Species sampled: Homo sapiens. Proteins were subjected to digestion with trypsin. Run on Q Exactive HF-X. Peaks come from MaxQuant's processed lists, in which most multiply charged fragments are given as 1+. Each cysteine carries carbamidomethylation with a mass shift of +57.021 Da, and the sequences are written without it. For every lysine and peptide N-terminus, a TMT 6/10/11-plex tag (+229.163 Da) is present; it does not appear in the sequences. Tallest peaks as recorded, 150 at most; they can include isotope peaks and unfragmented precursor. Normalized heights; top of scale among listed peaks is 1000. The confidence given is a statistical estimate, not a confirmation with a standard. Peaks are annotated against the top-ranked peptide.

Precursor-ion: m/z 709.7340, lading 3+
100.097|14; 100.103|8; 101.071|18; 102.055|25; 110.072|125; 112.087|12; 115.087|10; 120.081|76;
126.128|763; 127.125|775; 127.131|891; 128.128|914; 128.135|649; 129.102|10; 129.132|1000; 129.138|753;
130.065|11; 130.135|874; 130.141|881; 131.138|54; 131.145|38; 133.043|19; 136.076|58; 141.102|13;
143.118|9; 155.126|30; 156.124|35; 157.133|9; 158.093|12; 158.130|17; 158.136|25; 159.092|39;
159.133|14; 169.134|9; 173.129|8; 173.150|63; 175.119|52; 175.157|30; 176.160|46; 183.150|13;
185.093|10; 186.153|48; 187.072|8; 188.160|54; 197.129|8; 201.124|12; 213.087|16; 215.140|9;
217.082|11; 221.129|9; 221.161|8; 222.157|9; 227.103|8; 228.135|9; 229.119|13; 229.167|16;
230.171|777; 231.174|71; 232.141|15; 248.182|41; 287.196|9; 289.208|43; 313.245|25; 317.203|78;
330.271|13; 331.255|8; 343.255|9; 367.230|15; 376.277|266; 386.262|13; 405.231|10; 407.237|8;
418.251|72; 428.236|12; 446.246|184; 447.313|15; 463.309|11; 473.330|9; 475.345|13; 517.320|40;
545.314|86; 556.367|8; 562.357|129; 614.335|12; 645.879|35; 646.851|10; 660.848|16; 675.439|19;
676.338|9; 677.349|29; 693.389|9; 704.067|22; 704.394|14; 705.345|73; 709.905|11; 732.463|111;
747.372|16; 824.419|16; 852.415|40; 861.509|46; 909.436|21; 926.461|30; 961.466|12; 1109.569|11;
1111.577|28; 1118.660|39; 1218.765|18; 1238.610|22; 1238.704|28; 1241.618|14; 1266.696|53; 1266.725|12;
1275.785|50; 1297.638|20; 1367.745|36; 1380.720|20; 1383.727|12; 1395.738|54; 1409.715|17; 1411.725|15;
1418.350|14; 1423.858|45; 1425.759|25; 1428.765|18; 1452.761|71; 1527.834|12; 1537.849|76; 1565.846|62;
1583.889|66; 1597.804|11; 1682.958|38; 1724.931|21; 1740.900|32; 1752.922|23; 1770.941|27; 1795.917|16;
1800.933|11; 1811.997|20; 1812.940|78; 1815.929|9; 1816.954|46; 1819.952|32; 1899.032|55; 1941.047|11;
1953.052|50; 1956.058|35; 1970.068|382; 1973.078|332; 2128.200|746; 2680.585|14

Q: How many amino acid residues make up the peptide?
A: 12 amino acid residues.

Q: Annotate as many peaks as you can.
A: {"376.277": "y(1)+", "562.357": "y(2)+", "675.439": "y(3)+", "732.463": "y(4)+", "861.509": "y(5)+", "1218.765": "y(6)+", "1275.785": "y(7)+", "317.203": "b(1)+", "446.246": "b(2)+", "545.314": "b(3)+", "705.345": "b(4)+", "852.415": "b(5)+", "909.436": "b(6)+", "1266.696": "b(7)+", "1395.738": "b(8)+", "1452.761": "b(9)+", "1565.846": "b(10)+", "428.236": "b(2)-H2O+", "289.208": "a(1)+", "418.251": "a(2)+", "517.320": "a(3)+", "677.349": "a(4)+", "824.419": "a(5)+", "1238.704": "a(7)+", "1367.745": "a(8)+", "1537.849": "a(10)+", "704.067": "precursor-NH3+++", "102.055": "immonium E", "120.081": "immonium F", "133.043": "immonium C(cam)", "159.092": "immonium W", "230.171": "whole tag", "126.128": "reporter ion", "127.125": "reporter ion", "127.131": "reporter ion", "128.128": "reporter ion", "128.135": "reporter ion", "129.132": "reporter ion", "129.138": "reporter ion", "130.135": "reporter ion", "130.141": "reporter ion", "131.138": "reporter ion", "131.145": "reporter ion", "231.174": "whole tag iso1"}

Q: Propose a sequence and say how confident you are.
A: SEVCFGKEGLWK (99%)

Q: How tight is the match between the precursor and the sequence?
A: -0.1 ppm, based on a calculated m/z of 709.7340.